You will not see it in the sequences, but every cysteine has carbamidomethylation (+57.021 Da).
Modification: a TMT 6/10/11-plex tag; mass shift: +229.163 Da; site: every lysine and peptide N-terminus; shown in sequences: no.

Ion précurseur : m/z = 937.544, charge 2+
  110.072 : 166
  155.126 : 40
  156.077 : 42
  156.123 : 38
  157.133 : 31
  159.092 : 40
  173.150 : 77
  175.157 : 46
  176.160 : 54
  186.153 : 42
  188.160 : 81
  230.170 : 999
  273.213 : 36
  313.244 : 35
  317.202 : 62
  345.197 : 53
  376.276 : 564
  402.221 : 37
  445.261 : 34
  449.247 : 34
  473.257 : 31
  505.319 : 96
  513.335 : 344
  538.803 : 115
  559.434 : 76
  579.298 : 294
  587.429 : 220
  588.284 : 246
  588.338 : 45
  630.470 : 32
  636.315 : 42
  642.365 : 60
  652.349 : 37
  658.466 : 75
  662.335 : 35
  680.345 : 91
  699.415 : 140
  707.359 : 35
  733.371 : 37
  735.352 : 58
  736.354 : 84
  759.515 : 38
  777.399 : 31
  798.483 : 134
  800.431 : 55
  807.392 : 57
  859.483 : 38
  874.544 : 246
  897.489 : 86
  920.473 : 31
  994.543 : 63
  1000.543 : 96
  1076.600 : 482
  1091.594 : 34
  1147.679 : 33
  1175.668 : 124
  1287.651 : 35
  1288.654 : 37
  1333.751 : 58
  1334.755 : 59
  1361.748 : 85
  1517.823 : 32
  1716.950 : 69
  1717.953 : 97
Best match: KATDSDVWHK, 99%
Modified residues: only the fixed ones
Matched intensity: 63%
Bond coverage: 8 of 9
Precursor neutral mass: 1873.073 Da
Stretches of unproven order: S5-D6
Fragment ions:
  110.072 : 166 <H immonium>
  155.126 : 40 <?>
  156.077 : 42 <?>
  156.123 : 38 <?>
  157.133 : 31 <?>
  159.092 : 40 <W immonium>
  173.150 : 77 <?>
  175.157 : 46 <?>
  176.160 : 54 <?>
  186.153 : 42 <?>
  188.160 : 81 <?>
  230.170 : 999 <cleaved tag>
  273.213 : 36 <?>
  313.244 : 35 <?>
  317.202 : 62 <?>
  345.197 : 53 <?>
  376.276 : 564 <y1>
  402.221 : 37 <?>
  445.261 : 34 <?>
  449.247 : 34 <?>
  473.257 : 31 <?>
  505.319 : 96 <?>
  513.335 : 344 <y2>
  538.803 : 115 <b6^2+>
  559.434 : 76 <a1>
  579.298 : 294 <?>
  587.429 : 220 <b1>
  588.284 : 246 <?>
  588.338 : 45 <b7^2+>
  630.470 : 32 <a2>
  636.315 : 42 <?>
  642.365 : 60 <?>
  652.349 : 37 <?>
  658.466 : 75 <b2>
  662.335 : 35 <?>
  680.345 : 91 <?>
  699.415 : 140 <y3>
  707.359 : 35 <?>
  733.371 : 37 <?>
  735.352 : 58 <?>
  736.354 : 84 <?>
  759.515 : 38 <b3>
  777.399 : 31 <?>
  798.483 : 134 <y4>
  800.431 : 55 <?>
  807.392 : 57 <?>
  859.483 : 38 <?>
  874.544 : 246 <b4>
  897.489 : 86 <?>
  920.473 : 31 <?>
  994.543 : 63 <?>
  1000.543 : 96 <y6>
  1076.600 : 482 <b6>
  1091.594 : 34 <?>
  1147.679 : 33 <a7>
  1175.668 : 124 <b7>
  1287.651 : 35 <y9>
  1288.654 : 37 <y9 13C>
  1333.751 : 58 <a8>
  1334.755 : 59 <a8 13C>
  1361.748 : 85 <b8>
  1517.823 : 32 <?>
  1716.950 : 69 <?>
  1717.953 : 97 <?>

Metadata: Taxon: Mus musculus. The sample: material: skeletal muscle. The enzyme used for digestion was trypsin. Run on Q Exactive HF.